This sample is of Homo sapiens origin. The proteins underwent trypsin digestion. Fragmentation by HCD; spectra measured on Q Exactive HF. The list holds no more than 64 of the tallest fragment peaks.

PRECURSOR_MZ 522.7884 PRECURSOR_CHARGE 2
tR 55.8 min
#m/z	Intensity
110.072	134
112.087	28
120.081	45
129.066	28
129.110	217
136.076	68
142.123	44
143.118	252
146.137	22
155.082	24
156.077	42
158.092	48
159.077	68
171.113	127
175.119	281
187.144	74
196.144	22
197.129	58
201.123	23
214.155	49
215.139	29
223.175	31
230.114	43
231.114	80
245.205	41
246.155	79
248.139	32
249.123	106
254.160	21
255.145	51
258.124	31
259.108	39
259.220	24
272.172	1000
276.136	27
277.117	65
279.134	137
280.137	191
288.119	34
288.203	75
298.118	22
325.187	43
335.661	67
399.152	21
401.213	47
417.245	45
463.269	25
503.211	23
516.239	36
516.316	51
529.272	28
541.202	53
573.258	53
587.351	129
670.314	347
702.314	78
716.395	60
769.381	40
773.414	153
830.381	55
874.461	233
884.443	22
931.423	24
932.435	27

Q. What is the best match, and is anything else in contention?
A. AVTGEAVELR - very high

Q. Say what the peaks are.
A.
- 175.119: y1+
- 288.203: y2+
- 417.245: y3+
- 516.316: y4+
- 587.351: y5+
- 716.395: y6+
- 773.414: y7+
- 874.461: y8+
- 171.113: b2+
- 158.092: y1-NH3+
- 143.118: a2+
- 288.119: int(TGE)
- 112.087: Imm-R-NH3

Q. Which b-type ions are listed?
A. b2.

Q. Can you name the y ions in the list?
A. y1, y2, y3, y4, y5, y6, y7 and y8.

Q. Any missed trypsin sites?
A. No site was missed.

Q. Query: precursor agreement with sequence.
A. Taking 522.7878 as the calculated m/z, the error equals +1.1 ppm.